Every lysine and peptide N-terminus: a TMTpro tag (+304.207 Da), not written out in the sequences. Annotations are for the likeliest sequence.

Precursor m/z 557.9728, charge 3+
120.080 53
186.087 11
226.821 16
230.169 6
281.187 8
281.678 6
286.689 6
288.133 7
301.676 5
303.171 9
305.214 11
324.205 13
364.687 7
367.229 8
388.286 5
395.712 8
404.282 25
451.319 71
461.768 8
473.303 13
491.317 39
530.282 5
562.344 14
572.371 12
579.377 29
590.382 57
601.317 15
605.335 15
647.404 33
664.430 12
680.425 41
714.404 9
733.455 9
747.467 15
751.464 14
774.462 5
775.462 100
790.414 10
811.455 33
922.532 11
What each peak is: Imm-F = 120.08, intact tag = 305.21, y4 = 530.28, y5 = 601.32, b2 = 605.34, y6 = 714.40, b4 = 790.41, y7 = 811.46
Ranking:
1. WNQGAPLAFHAR (very strong, 99%)
PTMs: only the fixed ones
Elemental formula: C71[13C]7H115N21[15N]2O18
Theoretical neutral mass: 1670.8966 Da
Explained intensity: 19%
Bonds covered: 6 of 11
Species: Bdellovibrio bacteriovorus
Precursor neutral mass: 1670.897 Da
Order not shown by the fragments: W1-N2, Q3-G4, F9-R12
Probable second peptide in the scan: VSVGQFATQK (3+, m/z 558.33): y1 = 451.32, b2 = 491.32, y2 = 579.38, b3 = 590.38, b4 = 647.40, y3 = 680.43, y4 = 751.46, b5 = 775.46, b6 = 922.53

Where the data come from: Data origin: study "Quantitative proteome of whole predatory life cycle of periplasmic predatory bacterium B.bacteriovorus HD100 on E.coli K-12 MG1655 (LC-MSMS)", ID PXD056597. Origin (species): Bdellovibrio bacteriovorus HD100. Sample details: strain: HD100 and K-12 MG1655; material: cell pellet; genotype: wild type; medium: Ca/HEPES buffer. The protein sample was treated with trypsin for digestion. Acquired on Orbitrap Fusion Lumos.